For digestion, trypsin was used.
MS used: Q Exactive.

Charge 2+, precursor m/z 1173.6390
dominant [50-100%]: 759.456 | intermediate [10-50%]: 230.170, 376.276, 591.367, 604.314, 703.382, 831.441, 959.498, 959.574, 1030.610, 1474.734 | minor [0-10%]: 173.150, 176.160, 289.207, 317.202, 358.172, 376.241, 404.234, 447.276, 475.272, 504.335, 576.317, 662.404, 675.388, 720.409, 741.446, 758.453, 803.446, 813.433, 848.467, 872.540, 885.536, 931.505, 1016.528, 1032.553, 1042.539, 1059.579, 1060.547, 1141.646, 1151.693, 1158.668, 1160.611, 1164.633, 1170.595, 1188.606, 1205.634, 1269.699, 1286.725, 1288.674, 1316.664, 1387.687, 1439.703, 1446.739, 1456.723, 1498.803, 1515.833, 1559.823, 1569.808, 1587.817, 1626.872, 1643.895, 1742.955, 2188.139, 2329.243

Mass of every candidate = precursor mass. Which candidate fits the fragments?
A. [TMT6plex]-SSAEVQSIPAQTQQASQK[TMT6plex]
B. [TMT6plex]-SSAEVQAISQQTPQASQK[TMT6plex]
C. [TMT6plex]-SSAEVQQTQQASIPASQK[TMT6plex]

C
How many b and y ions does each candidate match? 13 for A, 13 for B and 25 for C.

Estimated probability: 0.99
Fragment assignments: whole tag = 230.170, a1 = 289.207, b1 = 317.202, int QQT = 358.172, a2 = 376.241, y1 = 376.276, b2 = 404.234, a3 = 447.276, b3 = 475.272, y2 = 504.335, a4 = 576.317, y3 = 591.367, b4 = 604.314, y4 = 662.404, a5 = 675.388, b5 = 703.382, y5-H2O = 741.446, y5 = 759.456, a6 = 803.446, b6-H2O = 813.433, b6 = 831.441, y6 = 872.540, a7 = 931.505, b7 = 959.498, y7 = 959.574, y8 = 1030.610, a8 = 1032.553, b8-H2O = 1042.539, b8 = 1060.547, y9-NH3 = 1141.646, y9 = 1158.668, a9 = 1160.611, parent-H2O^2 = 1164.633, b9-H2O = 1170.595, b9 = 1188.606, y10-NH3 = 1269.699, y10 = 1286.725, a10 = 1288.674, b10 = 1316.664, a12 = 1446.739, b12-H2O = 1456.723, b12 = 1474.734, y12-NH3 = 1498.803, y12 = 1515.833, a13 = 1559.823, b13-H2O = 1569.808, b13 = 1587.817, y13-NH3 = 1626.872, y13 = 1643.895, y14 = 1742.955